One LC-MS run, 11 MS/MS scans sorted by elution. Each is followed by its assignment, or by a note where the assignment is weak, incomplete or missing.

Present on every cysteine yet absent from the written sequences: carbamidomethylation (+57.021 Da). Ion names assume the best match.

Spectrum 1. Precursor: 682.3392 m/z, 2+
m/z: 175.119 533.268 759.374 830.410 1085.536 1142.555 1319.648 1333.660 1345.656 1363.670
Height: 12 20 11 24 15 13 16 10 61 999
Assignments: 175.12 y1, 533.27 y5, 759.37 y7-17, 830.41 y8-17, 1085.54 y11-17, 1142.56 y12-17, 1363.67 precursor
Putative IDs:
  FGGPGTASRPSSSR	0.60
  something unlisted	0.40

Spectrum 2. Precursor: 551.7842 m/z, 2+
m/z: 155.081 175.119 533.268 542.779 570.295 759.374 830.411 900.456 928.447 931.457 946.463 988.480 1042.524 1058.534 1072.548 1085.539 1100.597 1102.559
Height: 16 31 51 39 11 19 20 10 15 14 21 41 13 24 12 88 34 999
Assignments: 175.12 y1, 533.27 y5, 155.08 b2, 570.30 b6, 928.45 b10, 759.37 y7-17, 830.41 y8-17, 931.46 y9-17, 988.48 y10-17, 900.46 a10, 542.78 precursor-18^2, 1102.56 precursor
Putative IDs:
  PGTASRPSSSR	0.90

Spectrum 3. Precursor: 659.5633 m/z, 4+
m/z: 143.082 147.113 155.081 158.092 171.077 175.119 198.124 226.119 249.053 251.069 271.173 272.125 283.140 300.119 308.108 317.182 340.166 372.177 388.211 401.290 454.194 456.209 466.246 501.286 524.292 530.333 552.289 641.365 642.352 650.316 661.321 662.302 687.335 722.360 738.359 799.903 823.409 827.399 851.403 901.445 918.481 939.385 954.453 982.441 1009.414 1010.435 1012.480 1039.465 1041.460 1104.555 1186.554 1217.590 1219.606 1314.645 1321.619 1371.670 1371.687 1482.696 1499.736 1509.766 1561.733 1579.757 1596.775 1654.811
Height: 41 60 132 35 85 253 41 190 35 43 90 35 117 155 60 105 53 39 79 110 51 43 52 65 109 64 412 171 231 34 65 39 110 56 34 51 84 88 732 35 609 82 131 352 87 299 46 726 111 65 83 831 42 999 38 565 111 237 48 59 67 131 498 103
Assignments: 147.11 y1, 317.18 y3, 918.48 y9, 1104.56 y11, 1217.59 y12, 1314.65 y13, 1371.67 y14, 1499.74 y15, 1596.78 y16, 827.40 y17^2, 552.29 b6, 722.36 b8, 851.40 b9, 982.44 b10, 1039.47 b11, 1482.70 y15-17, 1579.76 y16-17, 524.29 a6, 823.41 a9, 954.45 a10, 143.08 P[Oxidation]G-28 internal, 155.08 GP internal, 171.08 P[Oxidation]G internal, 198.12 PQ-28 internal, 226.12 PQ internal, 283.14 GPQ internal, 300.12 P[Oxidation]GE internal
Putative IDs:
  RGPP[Oxidation]GAP[Oxidation]GEMGPQGPP[Oxidation]GEP[Oxidation]GFRGAP[Oxidation]GK	0.70
  something unlisted	0.30

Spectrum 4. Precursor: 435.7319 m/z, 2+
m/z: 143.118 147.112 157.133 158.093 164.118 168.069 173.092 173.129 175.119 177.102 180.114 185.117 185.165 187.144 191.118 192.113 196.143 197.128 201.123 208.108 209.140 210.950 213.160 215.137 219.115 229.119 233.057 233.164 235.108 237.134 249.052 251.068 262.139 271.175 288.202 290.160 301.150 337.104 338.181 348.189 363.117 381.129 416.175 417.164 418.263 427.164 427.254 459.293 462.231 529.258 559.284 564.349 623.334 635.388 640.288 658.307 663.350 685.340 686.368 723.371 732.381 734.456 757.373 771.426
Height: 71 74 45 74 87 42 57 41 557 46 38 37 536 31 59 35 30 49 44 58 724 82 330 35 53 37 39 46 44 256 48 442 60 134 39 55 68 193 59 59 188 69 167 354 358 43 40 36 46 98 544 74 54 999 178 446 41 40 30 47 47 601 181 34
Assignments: 147.11 y1, 301.15 y3, 416.18 y4, 529.26 y5, 658.31 y6, 757.37 y7, 213.16 b2, 640.29 y6-18, 185.17 a2
Putative IDs:
  LVEIDN[Ammonia-loss]GK	0.70
  something unlisted	0.30

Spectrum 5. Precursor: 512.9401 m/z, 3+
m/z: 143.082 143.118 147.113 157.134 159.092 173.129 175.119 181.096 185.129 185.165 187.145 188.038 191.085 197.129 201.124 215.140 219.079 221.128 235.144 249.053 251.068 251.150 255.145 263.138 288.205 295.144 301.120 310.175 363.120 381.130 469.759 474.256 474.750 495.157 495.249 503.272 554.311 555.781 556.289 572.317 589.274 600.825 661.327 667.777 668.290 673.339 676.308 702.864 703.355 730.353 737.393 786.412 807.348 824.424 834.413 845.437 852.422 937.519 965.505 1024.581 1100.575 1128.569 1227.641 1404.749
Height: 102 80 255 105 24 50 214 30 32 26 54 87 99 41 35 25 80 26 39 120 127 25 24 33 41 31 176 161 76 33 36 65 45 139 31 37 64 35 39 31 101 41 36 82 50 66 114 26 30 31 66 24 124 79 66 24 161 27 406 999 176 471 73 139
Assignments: 147.11 y1, 310.18 y2, 852.42 b7, 965.51 b8, 1128.57 b9, 1227.64 b10, 834.41 b7-18, 474.26 b8-18^2, 555.78 b9-18^2, 824.42 a7, 1100.58 a9
Putative IDs:
  SRK[Methyl]ESYSIYVYK	0.30
  something unlisted	0.70

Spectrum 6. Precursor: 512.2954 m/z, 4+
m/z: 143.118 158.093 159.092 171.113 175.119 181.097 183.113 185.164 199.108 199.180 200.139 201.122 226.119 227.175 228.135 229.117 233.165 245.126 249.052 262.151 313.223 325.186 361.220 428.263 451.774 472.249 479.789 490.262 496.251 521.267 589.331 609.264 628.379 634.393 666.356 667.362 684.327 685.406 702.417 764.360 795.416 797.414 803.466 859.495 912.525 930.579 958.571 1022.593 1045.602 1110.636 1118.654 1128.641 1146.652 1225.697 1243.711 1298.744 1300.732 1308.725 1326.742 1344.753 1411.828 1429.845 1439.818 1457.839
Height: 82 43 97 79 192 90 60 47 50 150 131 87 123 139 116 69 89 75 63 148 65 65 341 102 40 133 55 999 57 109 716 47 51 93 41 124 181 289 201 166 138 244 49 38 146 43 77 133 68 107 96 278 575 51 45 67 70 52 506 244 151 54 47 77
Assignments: 175.12 y1, 262.15 y2, 361.22 y3, 490.26 y4, 589.33 y5, 702.42 y6, 803.47 y7, 634.39 b5, 958.57 b8, 479.79 b8^2, 1045.60 b9, 1146.65 b10, 1243.71 b11, 1344.75 b12, 1457.84 b13, 158.09 y1-17, 245.13 y2-17, 472.25 y4-18, 1128.64 b10-18, 1225.70 b11-18, 1326.74 b12-18, 1439.82 b13-18, 930.58 a8, 1118.65 a10, 1429.85 a13, 171.11 TP-28 internal, 181.10 TP-18 internal, 199.11 TP internal, 200.14 QV-28 internal, 201.12 VE-28 internal, 226.12 PQ internal, 228.14 QV internal, 229.12 VE internal, 325.19 VPQ internal
Putative IDs:
  YTK[Methyl]KVPQVSTPTLVEVSR	0.45
  YTKK[Methyl]VPQVSTPTLVEVSR	0.45
  something unlisted	0.10
The peaks do not settle the modification site.

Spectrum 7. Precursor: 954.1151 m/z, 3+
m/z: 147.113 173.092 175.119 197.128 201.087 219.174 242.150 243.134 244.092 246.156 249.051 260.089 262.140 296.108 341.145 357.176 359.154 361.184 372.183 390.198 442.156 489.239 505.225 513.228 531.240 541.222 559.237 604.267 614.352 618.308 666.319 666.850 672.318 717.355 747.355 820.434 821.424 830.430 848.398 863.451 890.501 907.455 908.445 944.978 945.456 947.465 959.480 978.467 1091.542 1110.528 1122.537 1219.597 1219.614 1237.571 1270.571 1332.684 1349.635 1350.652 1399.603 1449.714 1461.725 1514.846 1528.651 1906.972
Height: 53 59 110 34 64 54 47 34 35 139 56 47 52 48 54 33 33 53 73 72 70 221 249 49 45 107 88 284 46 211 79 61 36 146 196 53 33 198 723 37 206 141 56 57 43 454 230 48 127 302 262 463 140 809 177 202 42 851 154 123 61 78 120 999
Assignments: 147.11 y1, 262.14 y2, 390.20 y3, 505.23 y4, 618.31 y5, 747.36 y6, 848.40 y7, 947.47 y8, 1110.53 y9, 1270.57 y10, 1399.60 y11, 1528.65 y12, 242.15 b3, 357.18 b4, 820.43 b8, 907.46 b9, 1091.54 b11, 1219.61 b13, 1332.68 b14, 666.85 b14^2, 1461.73 b15, 372.18 y3-18
Putative IDs:
  GAIDAK[Formyl]VHSPSGALEECYVTEIDQDK	0.90

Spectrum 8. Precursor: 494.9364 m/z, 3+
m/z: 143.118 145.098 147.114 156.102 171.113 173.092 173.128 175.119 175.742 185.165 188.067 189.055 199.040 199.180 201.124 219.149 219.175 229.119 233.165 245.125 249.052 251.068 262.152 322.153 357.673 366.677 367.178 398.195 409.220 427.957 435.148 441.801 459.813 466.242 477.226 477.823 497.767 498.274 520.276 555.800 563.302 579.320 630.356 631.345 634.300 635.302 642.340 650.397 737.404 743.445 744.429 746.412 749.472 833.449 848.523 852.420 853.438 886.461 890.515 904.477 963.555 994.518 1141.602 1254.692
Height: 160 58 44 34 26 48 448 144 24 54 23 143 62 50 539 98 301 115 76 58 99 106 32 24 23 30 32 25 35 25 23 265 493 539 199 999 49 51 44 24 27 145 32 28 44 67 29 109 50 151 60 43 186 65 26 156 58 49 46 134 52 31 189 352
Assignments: 175.12 y1, 262.15 y2, 409.22 y3, 466.24 y4, 579.32 y5, 737.40 y7, 852.42 y8, 994.52 y9, 497.77 y9^2, 1141.60 y10, 1254.69 y11, 229.12 b2, 746.41 b6, 833.45 b7, 904.48 b8, 245.13 y2-17, 886.46 b8-18, 201.12 a2
Putative IDs:
  DLLFK[Methyl]DSAIGFSR	0.90

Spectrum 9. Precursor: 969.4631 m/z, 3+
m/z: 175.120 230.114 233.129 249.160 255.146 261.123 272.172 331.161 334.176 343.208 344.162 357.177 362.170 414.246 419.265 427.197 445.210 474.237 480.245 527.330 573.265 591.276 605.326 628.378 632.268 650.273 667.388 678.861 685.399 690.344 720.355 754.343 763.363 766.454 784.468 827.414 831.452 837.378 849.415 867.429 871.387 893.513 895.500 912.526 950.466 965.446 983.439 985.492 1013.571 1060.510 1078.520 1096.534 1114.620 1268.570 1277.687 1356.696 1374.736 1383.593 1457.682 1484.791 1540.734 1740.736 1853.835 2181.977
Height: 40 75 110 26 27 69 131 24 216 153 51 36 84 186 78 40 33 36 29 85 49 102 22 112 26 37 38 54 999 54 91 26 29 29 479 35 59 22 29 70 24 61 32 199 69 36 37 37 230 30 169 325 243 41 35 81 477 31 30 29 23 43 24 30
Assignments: 175.12 y1, 827.41 y7, 1268.57 y10, 1383.59 y11, 1740.74 y14, 1853.84 y15, 2181.98 y18, 357.18 b3, 983.44 y16-17^2
Putative IDs:
  VEQIAAIAQELN[Deamidated]ELDYYDSHNVNTR	0.75
  something unlisted	0.25

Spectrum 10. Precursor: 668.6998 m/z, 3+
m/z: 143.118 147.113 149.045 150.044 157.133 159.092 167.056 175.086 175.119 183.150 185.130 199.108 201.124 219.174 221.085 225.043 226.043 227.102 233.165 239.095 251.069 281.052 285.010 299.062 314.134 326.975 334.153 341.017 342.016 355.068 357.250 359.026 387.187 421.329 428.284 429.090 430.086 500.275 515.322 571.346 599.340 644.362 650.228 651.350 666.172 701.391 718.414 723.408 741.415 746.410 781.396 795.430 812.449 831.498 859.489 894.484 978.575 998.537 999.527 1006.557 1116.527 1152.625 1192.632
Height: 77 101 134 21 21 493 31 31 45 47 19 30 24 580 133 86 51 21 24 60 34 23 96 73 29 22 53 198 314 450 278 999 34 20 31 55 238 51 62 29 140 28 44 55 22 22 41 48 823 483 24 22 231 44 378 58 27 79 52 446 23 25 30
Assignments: 147.11 y1, 357.25 y3, 428.28 y4, 515.32 y5, 644.36 y6, 741.42 y7, 812.45 y8, 998.54 y9, 387.19 b3, 500.28 b4, 599.34 b5, 746.41 b6, 859.49 b7, 1006.56 b8, 1192.63 b9, 723.41 y7-18, 795.43 y8-17, 571.35 a5, 718.41 a6, 831.50 a7, 199.11 PE-28 internal, 227.10 PE internal, 314.13 PES internal, 334.15 FW internal, 159.09 Imm-W
Putative IDs:
  K[Methyl]EDLVFIFWAPESAPLK	0.85
  something unlisted	0.15

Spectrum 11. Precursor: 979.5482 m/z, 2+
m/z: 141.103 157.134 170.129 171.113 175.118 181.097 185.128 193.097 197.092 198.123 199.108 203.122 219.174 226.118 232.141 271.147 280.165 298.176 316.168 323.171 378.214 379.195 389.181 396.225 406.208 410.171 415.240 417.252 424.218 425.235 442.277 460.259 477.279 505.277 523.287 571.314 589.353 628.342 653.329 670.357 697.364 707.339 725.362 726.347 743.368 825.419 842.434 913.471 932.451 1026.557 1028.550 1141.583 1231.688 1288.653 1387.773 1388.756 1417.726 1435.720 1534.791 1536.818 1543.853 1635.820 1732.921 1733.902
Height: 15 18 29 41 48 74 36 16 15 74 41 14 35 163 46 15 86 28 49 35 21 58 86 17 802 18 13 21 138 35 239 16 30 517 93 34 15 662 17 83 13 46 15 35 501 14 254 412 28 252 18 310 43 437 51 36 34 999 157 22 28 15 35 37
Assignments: 1543.85 y14, 185.13 b2, 316.17 b3, 415.24 b4, 157.13 a2
Putative IDs:
  AIMVKGVDEATIIDILTK[Formyl]	0.20
  AIMVK[Formyl]GVDEATIIDILTK	0.20
  something unlisted	0.60
The peaks do not settle the modification site.

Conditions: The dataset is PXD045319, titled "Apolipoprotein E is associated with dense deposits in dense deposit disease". The analysed material came from Homo sapiens. Sample conditions: material: laser-microdissected glomeruli (FFPE kidney biopsy); clinical group: C3 glomerulonephritis. Proteolysis: trypsin.